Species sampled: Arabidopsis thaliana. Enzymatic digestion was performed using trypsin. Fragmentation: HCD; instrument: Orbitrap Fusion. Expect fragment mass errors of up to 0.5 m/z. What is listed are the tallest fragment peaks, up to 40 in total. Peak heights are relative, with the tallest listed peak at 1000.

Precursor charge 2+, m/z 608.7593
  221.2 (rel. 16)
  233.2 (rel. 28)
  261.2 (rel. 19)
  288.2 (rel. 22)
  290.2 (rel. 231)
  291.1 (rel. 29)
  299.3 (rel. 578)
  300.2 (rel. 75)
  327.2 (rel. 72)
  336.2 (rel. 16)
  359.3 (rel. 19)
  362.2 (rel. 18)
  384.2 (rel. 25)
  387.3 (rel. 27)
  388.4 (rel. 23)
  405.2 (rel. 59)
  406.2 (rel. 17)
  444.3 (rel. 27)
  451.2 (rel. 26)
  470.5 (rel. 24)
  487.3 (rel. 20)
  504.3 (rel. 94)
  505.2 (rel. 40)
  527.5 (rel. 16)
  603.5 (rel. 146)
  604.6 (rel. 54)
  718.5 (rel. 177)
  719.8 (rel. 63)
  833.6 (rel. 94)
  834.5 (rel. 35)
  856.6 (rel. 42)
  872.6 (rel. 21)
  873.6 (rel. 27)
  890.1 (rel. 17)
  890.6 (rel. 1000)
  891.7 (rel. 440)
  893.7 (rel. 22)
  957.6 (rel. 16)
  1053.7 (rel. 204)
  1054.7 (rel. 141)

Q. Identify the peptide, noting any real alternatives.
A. YYGDDVVDDR, 0.99

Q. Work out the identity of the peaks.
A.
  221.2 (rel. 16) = ?
  233.2 (rel. 28) = ?
  261.2 (rel. 19) = ?
  288.2 (rel. 22) = ?
  290.2 (rel. 231) = y2
  291.1 (rel. 29) = ?
  299.3 (rel. 578) = a2
  300.2 (rel. 75) = ?
  327.2 (rel. 72) = b2
  336.2 (rel. 16) = ?
  359.3 (rel. 19) = ?
  362.2 (rel. 18) = ?
  384.2 (rel. 25) = b3
  387.3 (rel. 27) = y3-H2O
  388.4 (rel. 23) = ?
  405.2 (rel. 59) = y3
  406.2 (rel. 17) = y3 isotope
  444.3 (rel. 27) = ?
  451.2 (rel. 26) = ?
  470.5 (rel. 24) = ?
  487.3 (rel. 20) = y4-NH3
  504.3 (rel. 94) = y4
  505.2 (rel. 40) = y4 isotope
  527.5 (rel. 16) = ?
  603.5 (rel. 146) = y5
  604.6 (rel. 54) = y5 isotope
  718.5 (rel. 177) = y6
  719.8 (rel. 63) = ?
  833.6 (rel. 94) = y7
  834.5 (rel. 35) = y7 isotope
  856.6 (rel. 42) = ?
  872.6 (rel. 21) = y8-H2O
  873.6 (rel. 27) = y8-NH3
  890.1 (rel. 17) = ?
  890.6 (rel. 1000) = y8
  891.7 (rel. 440) = y8 isotope
  893.7 (rel. 22) = ?
  957.6 (rel. 16) = ?
  1053.7 (rel. 204) = y9
  1054.7 (rel. 141) = y9 isotope